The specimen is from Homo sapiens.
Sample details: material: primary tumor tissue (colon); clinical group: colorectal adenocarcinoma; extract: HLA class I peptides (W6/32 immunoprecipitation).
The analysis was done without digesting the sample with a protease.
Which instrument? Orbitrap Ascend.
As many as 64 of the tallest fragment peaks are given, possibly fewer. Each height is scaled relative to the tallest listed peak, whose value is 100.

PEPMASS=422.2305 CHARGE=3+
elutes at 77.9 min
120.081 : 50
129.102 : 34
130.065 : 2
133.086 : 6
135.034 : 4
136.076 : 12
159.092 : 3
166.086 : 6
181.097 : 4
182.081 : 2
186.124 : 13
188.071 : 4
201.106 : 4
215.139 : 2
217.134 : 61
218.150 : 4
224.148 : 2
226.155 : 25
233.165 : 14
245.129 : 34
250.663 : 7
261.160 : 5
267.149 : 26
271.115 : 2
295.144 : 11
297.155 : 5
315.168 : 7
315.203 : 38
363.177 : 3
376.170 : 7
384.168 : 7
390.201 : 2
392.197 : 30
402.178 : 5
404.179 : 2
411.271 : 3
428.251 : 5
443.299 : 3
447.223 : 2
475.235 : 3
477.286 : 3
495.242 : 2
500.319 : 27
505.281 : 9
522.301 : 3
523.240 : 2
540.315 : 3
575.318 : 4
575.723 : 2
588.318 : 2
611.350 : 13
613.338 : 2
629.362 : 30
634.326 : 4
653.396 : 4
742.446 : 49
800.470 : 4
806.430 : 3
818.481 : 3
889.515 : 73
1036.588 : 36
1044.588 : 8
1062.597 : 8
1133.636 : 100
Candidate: MPFFLEGKPKA
Certainty: firm, 99%
PTMs: none
Bonds covered: 10 of 10
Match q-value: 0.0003
Source protein: Tudor domain-containing protein 7 (TDRD7, Q8NHU6)
Protein positions: 111-121
Residues whose order the peaks leave open: none
Peaks accounted for: 218.150 (y2), 315.203 (y3), 443.299 (y4), 500.319 (y5), 250.663 (y5^2), 629.362 (y6), 742.446 (y7), 889.515 (y8), 1036.588 (y9), 1133.636 (y10), 376.170 (b3), 523.240 (b4), 588.318 (b10^2), 611.350 (y6-H2O), 201.106 (a2), 495.242 (a4), 186.124 (int(GK)), 217.134 (int(PF-CO)), 226.155 (int(KP)), 233.165 (int(FL-CO)), 245.129 (int(PF)), 261.160 (int(FL)), 267.149 (int(FF-CO)), 295.144 (int(FF)), 297.155 (int(EGK-H2O)), 315.168 (int(EGK)), 390.201 (int(FLE)), 392.197 (int(PFF)), 411.271 (int(GKPK)), 428.251 (int(LEGK)), 447.223 (int(FLEG)), 505.281 (int(PFFL)), 634.326 (int(PFFLE)), 120.081 (immonium F)